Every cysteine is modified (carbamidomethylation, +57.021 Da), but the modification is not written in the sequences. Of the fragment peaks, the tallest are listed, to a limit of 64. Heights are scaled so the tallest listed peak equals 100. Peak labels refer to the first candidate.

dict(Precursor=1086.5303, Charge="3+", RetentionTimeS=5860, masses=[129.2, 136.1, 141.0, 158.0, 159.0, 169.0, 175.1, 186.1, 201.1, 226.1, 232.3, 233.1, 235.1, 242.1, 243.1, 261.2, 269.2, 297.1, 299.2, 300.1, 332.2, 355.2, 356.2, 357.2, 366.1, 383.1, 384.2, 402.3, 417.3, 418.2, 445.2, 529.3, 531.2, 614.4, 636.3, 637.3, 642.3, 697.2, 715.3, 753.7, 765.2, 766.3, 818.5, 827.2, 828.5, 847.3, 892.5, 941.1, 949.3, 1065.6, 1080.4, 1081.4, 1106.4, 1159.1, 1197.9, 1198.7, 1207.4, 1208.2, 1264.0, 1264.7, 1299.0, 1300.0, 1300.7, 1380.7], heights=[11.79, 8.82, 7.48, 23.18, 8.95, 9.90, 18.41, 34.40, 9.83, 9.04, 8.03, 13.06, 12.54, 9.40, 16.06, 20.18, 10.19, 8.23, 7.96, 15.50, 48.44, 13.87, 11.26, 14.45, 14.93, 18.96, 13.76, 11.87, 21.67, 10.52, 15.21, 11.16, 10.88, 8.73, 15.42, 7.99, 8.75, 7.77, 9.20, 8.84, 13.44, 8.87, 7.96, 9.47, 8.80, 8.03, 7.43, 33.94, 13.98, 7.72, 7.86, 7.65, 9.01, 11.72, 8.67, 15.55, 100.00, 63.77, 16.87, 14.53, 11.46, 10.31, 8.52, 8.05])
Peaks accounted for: y1 +R = 175.1; y3 +VQ = 402.3; y4 +E = 531.2; y8 = 1065.6; y10²⁺ +FA = 642.3; y23²⁺ = 1207.4; y24²⁺ +I = 1264.0; y25²⁺ +A = 1299.0; y26²⁺ +Y = 1380.7; b2 +NA = 186.1; b3 +G = 243.1; b4 +G = 300.1; b2-NH3 = 169.0; b3-NH3 = 226.1; b8-NH3 = 715.3; a2 or y1-NH3 = 158.0; b5-H2O or y6²⁺ = 383.1; precursor-H2O³⁺ = 1080.4; imm Y = 136.1
Suggested sequence: NAGGTPYAIPAGASDHPLGGLGFANWAYEVQR - 90%
PTMs: none; Elemental formula: C147H213N41O44; Calculated mass: 3256.5690 Da; Error: +0.0 ppm; Explained intensity: 36%; Bonds covered: 12 of 31; Source protein: 1-aminocyclopropane-1-carboxylate deaminase (MSMEG_6740, A0R710); Protein positions: 149-180; Protein's organism: Mycolicibacterium smegmatis; Residues the ladder does not order: N1-A2, T5-P6, P10-G22, F23-A24, N25-Y28, V30-Q31

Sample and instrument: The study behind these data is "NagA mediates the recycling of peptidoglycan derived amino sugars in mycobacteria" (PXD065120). The biological source of the sample is Mycolicibacterium smegmatis. The sample: material: whole cells; medium: Middlebrook 7H9; time: mid-exponential phase (OD600 0.8); genotype: nagA deletion mutant. The proteins had been digested by trypsin. Instrument: Orbitrap Fusion. Expect fragment mass errors of up to 0.5 m/z.